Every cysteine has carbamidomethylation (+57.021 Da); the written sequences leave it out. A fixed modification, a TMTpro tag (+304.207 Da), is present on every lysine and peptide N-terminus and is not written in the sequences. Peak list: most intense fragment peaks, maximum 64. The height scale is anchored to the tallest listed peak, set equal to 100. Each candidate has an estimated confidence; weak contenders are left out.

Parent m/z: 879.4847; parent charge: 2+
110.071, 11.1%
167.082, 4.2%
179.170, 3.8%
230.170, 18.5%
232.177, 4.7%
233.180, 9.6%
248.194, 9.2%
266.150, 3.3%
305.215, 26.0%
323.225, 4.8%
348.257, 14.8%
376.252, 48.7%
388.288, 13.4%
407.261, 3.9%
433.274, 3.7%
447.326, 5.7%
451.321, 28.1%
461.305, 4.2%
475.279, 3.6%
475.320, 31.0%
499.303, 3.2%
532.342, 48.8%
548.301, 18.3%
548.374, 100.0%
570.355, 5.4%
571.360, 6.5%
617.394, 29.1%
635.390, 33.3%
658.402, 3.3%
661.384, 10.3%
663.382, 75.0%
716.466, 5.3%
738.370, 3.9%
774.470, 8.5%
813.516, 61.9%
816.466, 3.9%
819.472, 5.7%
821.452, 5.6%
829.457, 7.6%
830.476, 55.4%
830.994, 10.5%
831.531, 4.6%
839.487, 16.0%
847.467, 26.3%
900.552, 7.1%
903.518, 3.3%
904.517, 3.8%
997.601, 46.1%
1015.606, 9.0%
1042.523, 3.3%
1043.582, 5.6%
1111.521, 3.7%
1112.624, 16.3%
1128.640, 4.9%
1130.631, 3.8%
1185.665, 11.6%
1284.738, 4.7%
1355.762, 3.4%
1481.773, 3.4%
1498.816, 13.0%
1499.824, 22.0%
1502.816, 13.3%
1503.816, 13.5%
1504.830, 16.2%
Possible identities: {"AVGMPSPVS(ph)PK": "almost certain"}
Modifications: phosphorylation on S9
Formula: C63[13C]14H131N14[15N]4O23PS
Monoisotopic mass: 1756.9444 Da
Precursor mass error: +5.9 ppm
Explained intensity: 63%
Backbone bonds with an ion: 8 of 10
From protein: AF4/FMR2 family member 4 (AFF4, Q9UHB7)
Residues: 1050-1060
Protein's organism: Homo sapiens
Residues whose order the peaks leave open: P5-S6, P7-V8
Ion assignments: y2 at 548.374, b4 at 663.382, y5-H3PO4 at 813.516, b3 at 532.342, b1 at 376.252, y7-H3PO4 at 997.601, a4 at 635.390, b2 at 475.320, y3-H3PO4 at 617.394, y1 at 451.321, b6 at 847.467, cleaved tag at 305.215, a1 at 348.257, y9-H3PO4 at 1185.665, b6-H2O at 829.457, y6-H3PO4 at 900.552, a2 at 447.326, a6 at 819.472, b8 at 1043.582, y4-H3PO4 at 716.466, y8-H3PO4 at 1128.640, y10-H3PO4 at 1284.738, y5-H3PO4++ at 407.261, y7-H3PO4++ at 499.303

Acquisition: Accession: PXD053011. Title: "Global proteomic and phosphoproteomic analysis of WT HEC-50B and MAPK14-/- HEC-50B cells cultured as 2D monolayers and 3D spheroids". Organism: Homo sapiens. Sample conditions: strain: HEC-50B; material: cells; time: 12 days culture; extract: phosphopeptides (Fe-NTA enrichment); mixed conditions: wild type and MAPK14 knockout, 2D monolayer and 3D spheroid; fraction: 3. The peptides come from proteins digested with trypsin. Data were collected with HCD fragmentation on Orbitrap Exploris 480.